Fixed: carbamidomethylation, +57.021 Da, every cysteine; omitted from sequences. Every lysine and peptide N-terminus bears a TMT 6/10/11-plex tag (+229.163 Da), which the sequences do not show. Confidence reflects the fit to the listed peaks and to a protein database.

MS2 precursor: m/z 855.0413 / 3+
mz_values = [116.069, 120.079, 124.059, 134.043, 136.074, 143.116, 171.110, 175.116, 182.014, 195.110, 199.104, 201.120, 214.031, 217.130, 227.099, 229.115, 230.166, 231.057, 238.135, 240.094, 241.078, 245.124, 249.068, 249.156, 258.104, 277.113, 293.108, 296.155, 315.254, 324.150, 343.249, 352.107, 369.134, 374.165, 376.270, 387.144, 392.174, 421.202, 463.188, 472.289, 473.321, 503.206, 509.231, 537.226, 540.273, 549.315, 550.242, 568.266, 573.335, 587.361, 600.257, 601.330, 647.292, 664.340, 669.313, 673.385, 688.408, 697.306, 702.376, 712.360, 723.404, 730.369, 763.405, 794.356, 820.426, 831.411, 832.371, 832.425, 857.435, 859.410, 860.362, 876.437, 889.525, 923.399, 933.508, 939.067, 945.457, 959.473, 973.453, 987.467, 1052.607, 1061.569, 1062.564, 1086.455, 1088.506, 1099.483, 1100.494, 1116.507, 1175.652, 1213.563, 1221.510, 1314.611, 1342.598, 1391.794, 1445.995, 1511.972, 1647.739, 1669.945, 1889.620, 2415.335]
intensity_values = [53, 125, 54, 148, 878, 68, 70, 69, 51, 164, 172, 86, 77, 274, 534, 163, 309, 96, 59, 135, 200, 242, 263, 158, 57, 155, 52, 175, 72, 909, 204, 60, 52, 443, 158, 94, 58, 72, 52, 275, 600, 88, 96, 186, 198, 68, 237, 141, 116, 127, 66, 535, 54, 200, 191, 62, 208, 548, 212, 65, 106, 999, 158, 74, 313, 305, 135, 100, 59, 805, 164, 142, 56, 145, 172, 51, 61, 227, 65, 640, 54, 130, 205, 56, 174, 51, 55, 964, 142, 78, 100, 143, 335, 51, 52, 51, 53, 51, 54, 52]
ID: IEEEEQEPEPPEPFEYIDD (prob. 99%)
Modifications: only the fixed ones
Elemental formula: C111[13C]4H164N21[15N]O44
Calculated mass: 2562.1376 Da
Precursor mass error: -13.9 ppm
Matched intensity: 59%
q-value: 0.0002
Annotation: 134.043 is y(1) +D | 249.068 is y(2) +D | 1221.510 is y(10) | 343.249 is b(1) +I | 472.289 is b(2) +E | 601.330 is b(3) +E | 730.369 is b(4) +E | 859.410 is b(5) +E | 987.467 is b(6) +Q | 1116.507 is b(7) +E | 1213.563 is b(8) +P | 1342.598 is b(9) +E | 231.057 is y(2)-H2O | 712.360 is b(4)-H2O | 1099.483 is b(7)-NH3 | 1647.739 is b(12)-H2O | 315.254 is a(1) | 573.335 is a(3) | 702.376 is a(4) | 831.411 is a(5) | 959.473 is a(6) | 1088.506 is a(7) | 1314.611 is a(9) | 324.150 is int. PEP | 369.134 is int. EEQ-H2O | 374.165 is int. EPF | 387.144 is int. EEQ | 392.174 is int. YID | 421.202 is int. PEPP | 503.206 is int. EPFE | 537.226 is int. PFEY | 550.242 is int. PEPPE | 568.266 is int. PPEPF | 600.257 is int. PEPFE | 647.292 is int. PEPPEP | 697.306 is int. PPEPFE | 120.079 is immonium F | 136.074 is immonium Y | 230.166 is intact tag | 1100.494 is b(7)-NH3 13C

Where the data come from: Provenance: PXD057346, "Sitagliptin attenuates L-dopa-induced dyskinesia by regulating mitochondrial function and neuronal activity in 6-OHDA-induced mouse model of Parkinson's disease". organism=Mus musculus. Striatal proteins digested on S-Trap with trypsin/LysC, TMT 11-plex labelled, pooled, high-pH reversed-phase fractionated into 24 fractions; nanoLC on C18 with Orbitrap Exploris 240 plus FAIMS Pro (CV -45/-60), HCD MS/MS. Protease: trypsin. MS instrument: Orbitrap Exploris 240 | fragmentation: HCD.